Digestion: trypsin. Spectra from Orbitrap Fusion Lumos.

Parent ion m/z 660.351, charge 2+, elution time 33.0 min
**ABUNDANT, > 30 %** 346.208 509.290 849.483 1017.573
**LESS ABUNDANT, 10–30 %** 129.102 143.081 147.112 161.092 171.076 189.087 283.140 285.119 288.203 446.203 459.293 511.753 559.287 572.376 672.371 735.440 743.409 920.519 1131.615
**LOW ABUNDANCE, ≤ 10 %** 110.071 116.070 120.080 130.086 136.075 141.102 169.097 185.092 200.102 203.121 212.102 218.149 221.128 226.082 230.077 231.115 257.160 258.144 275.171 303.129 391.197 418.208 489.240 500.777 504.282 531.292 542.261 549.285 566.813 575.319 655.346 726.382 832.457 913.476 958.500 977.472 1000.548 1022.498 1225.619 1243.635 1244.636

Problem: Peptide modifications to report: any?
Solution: The answer is no.

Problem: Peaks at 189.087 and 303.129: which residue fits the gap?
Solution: Gap: 114.042 | Match: asparagine (N) | Residue mass: 114.043

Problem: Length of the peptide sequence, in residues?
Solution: Length: 12 residues.

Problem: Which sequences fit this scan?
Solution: STNPANYLIAQK - almost certain, 99%

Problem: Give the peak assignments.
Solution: 129.102: y1-H2O, 130.086: y1-NH3, 136.075: immonium Y, 141.102: internal PA-CO, 147.112: y1, 161.092: a2, 169.097: internal PA, 171.076: b2-H2O, 189.087: b2, 200.102: internal AQ, 212.102: internal NP, 257.160: y2-H2O, 258.144: y2-NH3, 275.171: y2, 283.140: internal NPA, 285.119: b3-H2O, 303.129: b3, 346.208: y3, 391.197: internal NYL, 446.203: internal PANY, 459.293: y4, 500.777: y9-NH3²⁺, 504.282: internal NYLI, 509.290: y9²⁺, 559.287: internal PANYL, 572.376: y5, 672.371: internal PANYLI, 735.440: y6, 832.457: y7-NH3, 849.483: y7, 920.519: y8, 1000.548: y9-NH3, 1017.573: y9, 1131.615: y10

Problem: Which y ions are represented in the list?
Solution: y1, y2, y3, y4, y5, y6, y7, y8, y9 and y10.

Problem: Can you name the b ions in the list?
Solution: b2 and b3.